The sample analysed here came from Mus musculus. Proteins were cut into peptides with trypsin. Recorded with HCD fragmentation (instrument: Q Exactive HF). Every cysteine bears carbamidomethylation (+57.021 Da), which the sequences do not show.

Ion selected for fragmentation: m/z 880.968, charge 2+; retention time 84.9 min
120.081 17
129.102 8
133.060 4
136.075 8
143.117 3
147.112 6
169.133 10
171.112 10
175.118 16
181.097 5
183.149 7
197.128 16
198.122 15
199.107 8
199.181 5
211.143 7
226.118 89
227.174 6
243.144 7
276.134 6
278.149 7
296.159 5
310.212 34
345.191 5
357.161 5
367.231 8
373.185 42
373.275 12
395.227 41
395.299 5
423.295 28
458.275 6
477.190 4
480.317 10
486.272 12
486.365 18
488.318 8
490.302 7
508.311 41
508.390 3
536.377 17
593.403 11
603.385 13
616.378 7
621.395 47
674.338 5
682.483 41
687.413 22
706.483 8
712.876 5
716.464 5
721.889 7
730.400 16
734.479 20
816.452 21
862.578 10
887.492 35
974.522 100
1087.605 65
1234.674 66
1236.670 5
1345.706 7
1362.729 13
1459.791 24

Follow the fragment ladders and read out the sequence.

The neutral mass of the precursor (m/z 880.968, 2+) is 1759.921 Da.

Start at 19.018 (water plus a proton) and follow the y series from the C-terminus:
y1 175.118: +156.100 = R
y? 488.318: +313.200 = a gap, not read here
y? 616.378: +128.060 = Q
y? 687.413: +71.035 = A
y? 816.452: +129.039 = E
y? 887.492: +71.040 = A
y? 974.522: +87.030 = S
y? 1087.605: +113.083 = L/I
y? 1234.674: +147.069 = F
y? 1362.729: +128.055 = Q
y? 1459.791: +97.062 = P
From: last y ion; to: whole peptide (MH+); difference: 301.14 = a gap, not read here

Beginning at a proton (1.007), read the b ions from the N-terminus:
b2 171.112: +170.105 = a gap that fits A + V, or G + L/I (order open)
b? 674.338: +503.226 = a gap, not read here

Joining the ladders at b 171.112 and y 1459.791: 131.03 = M

So far the sequence reads <170.105>MPQFLSAEAQ<313.200>R, with masses in place of the unread parts. Read L as L or I.

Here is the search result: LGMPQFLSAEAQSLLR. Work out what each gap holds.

Gap 170.105 -> LG (170.106)
Gap 313.200 -> SLL (313.200)
Its calculated mass is 1759.929 Da, and the precursor gives 1759.921.

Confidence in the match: 99%
Peak identities: 175.118 [y1], 488.318 [y4], 616.378 [y5], 687.413 [y6], 816.452 [y7], 887.492 [y8], 974.522 [y9], 1087.605 [y10], 1234.674 [y11], 1362.729 [y12], 1459.791 [y13], 730.400 [y13 2+], 171.112 [b2], 674.338 [b6], 1345.706 [y12-NH3], 721.889 [y13-NH3 2+], 143.117 [a2], 357.161 [internal MPQ], 373.185 [internal PQF], 486.272 [internal PQFL], 120.081 [imm(F)]